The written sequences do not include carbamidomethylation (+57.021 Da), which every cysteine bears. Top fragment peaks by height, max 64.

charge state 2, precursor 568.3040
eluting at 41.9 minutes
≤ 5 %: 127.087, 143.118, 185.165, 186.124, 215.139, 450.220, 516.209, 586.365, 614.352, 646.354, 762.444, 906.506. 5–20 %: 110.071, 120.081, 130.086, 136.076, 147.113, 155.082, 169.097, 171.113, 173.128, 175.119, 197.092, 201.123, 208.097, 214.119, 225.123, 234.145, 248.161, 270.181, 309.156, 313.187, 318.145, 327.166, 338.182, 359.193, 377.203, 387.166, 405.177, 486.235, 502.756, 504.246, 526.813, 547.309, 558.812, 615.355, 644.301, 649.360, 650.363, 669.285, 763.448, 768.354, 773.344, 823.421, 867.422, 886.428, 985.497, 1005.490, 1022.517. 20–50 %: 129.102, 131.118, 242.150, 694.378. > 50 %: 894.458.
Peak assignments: 147.113: y_1; 248.161: y_2; 377.203: y_3; 547.309: y_5; 694.378: y_6; 823.421: y_7; 894.458: y_8; 1022.517: y_9; 242.150: b_2; 313.187: b_3; 129.102: y_1-H2O; 130.086: y_1-NH3; 359.193: y_3-H2O; 1005.490: y_9-NH3; 502.756: y_9-H2O²⁺; 225.123: b_2-NH3; 405.177: int AEFG; 120.081: imm. F
Possible peptides:
1. LQAEFGIETK	near certain, 99%
PTMs: none
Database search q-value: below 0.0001
Source protein: Chaperone protein DnaJ (dnaJ, A0AA86AJR7)
Organism: Sulfurospirillum multivorans
Measured neutral mass: 1134.593 Da
Probable co-eluting peptide: LGVVVTDDYR (2+, m/z 568.80): 171.113: b_2; 175.119: y_1; 270.181: b_3; 338.182: y_2; 669.285: y_5; 768.354: y_6; 867.422: y_7

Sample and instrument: Organisms in this study: Sulfurospirillum multivorans and Sulfurospirillum cavolei NBRC 109482. Sample details: material: cells; extract: crude extract, short SDS gel cleanup. Protease for the digest: trypsin. Fragmentation by HCD; spectra measured on Orbitrap Fusion.